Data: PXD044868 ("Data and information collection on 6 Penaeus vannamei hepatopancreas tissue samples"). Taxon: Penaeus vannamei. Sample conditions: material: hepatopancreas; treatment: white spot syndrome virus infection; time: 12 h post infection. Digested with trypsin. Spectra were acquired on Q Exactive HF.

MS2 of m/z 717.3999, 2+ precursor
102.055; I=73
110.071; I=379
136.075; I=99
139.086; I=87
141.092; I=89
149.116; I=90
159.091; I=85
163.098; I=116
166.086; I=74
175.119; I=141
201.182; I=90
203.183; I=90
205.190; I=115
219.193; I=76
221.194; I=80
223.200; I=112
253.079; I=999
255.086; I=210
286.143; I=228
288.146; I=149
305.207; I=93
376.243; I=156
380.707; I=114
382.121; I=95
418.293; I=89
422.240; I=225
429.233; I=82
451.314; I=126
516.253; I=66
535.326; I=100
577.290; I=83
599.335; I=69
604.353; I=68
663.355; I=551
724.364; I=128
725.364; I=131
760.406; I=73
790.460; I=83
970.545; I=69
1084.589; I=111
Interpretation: (itraq8)-ATGEPPLNLAF
Estimated confidence: confident, 99%
Mods: an iTRAQ 8-plex tag on the N-terminus; Chemical formula: C59[13C]7H104N15[15N]O19; Monoisotopic mass: 1432.7869 Da; Precursor error: -1.1 ppm; Matched intensity: 19%; Bonds covered: 6 of 10; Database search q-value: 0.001; Protein: Xanthine dehydrogenase (C7M84_013571, A0A3R7NW33); Peptide ends: one end was not made by the enzyme
Labelled peaks: {"166.086": "y1", "376.243": "b1", "663.355": "b4", "760.406": "b5", "970.545": "b7", "1084.589": "b8", "102.055": "immonium E"}